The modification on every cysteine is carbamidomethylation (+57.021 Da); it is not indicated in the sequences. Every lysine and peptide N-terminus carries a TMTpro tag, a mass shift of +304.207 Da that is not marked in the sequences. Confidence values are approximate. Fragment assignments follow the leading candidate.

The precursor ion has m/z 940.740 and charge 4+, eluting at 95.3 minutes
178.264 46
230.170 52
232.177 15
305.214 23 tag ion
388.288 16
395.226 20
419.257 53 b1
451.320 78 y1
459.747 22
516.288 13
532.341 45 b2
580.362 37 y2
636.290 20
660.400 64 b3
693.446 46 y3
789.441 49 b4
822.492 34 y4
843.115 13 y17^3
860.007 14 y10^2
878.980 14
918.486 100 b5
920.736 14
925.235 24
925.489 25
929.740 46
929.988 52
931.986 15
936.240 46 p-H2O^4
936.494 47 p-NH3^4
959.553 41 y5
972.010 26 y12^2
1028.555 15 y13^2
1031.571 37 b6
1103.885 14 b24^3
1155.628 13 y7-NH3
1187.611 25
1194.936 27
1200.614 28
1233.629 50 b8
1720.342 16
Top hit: NLQEEISDLTEQLGEGGKNVHELEK with a calcium ion in place of two protons (+37.947 Da) (unlocalised)
Confidence in the match: 90%
Competing matches: -
From protein: Myosin-6 (Myh6, Q02566)
Species: Mus musculus

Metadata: The origin of the sample is Mus musculus. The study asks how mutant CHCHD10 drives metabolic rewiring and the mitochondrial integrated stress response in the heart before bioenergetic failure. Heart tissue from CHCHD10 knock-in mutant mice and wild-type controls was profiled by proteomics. The sample: material: heart. Enzyme: trypsin. Fragmentation by HCD; spectra measured on Orbitrap Fusion Lumos.